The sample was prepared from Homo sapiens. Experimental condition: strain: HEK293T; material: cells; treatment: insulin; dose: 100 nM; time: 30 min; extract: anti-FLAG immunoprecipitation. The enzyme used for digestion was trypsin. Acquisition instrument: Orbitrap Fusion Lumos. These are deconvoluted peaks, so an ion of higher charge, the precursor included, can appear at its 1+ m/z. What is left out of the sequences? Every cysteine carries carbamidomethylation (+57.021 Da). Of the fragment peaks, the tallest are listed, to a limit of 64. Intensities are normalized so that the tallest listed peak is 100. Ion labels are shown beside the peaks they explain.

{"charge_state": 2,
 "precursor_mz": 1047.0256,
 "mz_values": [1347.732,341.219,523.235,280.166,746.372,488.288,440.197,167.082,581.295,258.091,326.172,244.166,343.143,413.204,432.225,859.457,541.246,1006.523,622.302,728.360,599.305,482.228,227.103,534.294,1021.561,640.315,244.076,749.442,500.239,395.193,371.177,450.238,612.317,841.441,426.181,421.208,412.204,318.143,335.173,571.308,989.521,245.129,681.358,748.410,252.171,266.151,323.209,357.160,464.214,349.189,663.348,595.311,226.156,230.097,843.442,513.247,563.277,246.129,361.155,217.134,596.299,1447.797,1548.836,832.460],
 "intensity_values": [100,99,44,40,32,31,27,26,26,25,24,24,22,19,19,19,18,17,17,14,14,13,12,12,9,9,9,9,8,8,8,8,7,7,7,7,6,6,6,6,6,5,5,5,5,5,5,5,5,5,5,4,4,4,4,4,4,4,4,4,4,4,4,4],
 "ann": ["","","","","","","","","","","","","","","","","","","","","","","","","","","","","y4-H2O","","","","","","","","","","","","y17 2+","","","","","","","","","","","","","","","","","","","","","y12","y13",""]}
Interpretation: N(deam)SNVETLKM(ox)EVISLQNEK (0.30); NSN(deam)VETLKM(ox)EVISLQNEK (0.05); MRTGDELVNINGTPLYGSR (0.05)
Observed mass: 2092.037 Da